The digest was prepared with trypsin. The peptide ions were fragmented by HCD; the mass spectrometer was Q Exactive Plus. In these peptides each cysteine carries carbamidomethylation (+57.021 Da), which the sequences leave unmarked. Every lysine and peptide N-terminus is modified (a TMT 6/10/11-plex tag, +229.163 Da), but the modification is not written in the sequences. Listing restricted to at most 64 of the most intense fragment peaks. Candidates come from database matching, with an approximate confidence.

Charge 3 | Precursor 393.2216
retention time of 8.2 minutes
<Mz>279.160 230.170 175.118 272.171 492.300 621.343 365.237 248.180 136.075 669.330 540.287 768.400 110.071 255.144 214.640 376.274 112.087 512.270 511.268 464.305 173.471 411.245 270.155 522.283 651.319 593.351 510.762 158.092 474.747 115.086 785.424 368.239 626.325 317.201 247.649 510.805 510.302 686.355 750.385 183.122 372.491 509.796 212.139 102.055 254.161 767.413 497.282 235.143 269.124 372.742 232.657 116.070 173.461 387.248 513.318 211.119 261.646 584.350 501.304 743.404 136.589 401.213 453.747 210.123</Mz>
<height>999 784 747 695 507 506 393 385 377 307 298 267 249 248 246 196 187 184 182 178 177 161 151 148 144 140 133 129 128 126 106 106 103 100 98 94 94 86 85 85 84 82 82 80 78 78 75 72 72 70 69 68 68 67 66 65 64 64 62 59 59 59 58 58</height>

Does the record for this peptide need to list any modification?
No, none.

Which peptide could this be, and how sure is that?
YVEERPR
Estimated confidence: confident, 99%

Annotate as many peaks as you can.
279.16 [y4++], 230.17 [tag ion], 175.12 [y1], 272.17 [y2], 492.30 [b2], 621.34 [b3], 365.24 [a1], 136.08 [immonium Y], 669.33 [y5-NH3], 540.29 [y4-NH3], 768.40 [y6-NH3], 255.14 [y2-NH3], 214.64 [y3++], 112.09 [immonium R-NH3], 464.31 [a2], 411.25 [y3-NH3], 270.16 [y4-H2O++], 593.35 [a3], 158.09 [y1-NH3], 785.42 [y6], 686.36 [y5], 750.39 [b4], 102.06 [immonium E], 254.16 [y2-H2O], 767.41 [y6-H2O], 136.59 [y2++], 453.75 [b5++]

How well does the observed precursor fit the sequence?
theoretical_mz=393.2224; error=-2.1 ppm.

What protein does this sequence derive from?
Hyaluronan/mRNA-binding protein domain-containing protein (CTHT_0022330, G0S428, Chaetomium thermophilum), residues 245 to 251.